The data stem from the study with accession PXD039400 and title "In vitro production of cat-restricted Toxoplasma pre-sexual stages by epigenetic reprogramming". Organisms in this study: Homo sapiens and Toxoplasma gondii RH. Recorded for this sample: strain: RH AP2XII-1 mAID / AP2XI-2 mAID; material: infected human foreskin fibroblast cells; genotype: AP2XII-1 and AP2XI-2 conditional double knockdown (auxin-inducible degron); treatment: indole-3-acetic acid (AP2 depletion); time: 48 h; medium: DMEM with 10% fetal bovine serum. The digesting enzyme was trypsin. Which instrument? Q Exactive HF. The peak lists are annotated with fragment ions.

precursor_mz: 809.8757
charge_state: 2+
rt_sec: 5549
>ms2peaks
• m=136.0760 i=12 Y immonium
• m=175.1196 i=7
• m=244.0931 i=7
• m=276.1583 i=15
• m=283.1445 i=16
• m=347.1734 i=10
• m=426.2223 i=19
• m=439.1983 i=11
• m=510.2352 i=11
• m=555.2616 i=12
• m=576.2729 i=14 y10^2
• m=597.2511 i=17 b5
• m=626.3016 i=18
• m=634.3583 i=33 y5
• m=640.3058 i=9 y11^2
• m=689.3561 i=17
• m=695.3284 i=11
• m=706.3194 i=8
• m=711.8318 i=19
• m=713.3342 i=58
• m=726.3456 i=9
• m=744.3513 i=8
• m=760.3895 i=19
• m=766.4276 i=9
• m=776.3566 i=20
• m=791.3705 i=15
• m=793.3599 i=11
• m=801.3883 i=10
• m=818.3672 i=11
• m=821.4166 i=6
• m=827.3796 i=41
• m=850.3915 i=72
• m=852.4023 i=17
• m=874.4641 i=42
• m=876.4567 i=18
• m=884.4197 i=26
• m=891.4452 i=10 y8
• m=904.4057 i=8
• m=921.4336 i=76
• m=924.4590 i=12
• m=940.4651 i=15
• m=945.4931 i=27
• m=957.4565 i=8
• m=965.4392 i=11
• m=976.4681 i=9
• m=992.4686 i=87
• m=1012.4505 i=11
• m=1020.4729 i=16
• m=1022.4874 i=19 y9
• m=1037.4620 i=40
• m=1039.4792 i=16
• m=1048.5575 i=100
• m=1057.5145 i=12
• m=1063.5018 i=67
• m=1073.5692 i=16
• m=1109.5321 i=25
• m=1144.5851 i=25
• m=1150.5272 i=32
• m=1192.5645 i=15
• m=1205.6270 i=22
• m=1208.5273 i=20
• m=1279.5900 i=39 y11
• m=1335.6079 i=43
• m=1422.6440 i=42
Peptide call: [Gln->pyro-Glu]-QVEQEMAADPNLYK - highly likely
Mods: cyclisation to pyroglutamate on the N-terminus | Formula: C70H107N17O25S | Calculated mass: 1617.7345 Da | Precursor mass error: +1.5 ppm | Matched intensity: 10% | Backbone bonds with an ion: 5 of 13 | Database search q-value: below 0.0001 | Order taken from the database: Q1-E3, A7-D9, P10-K14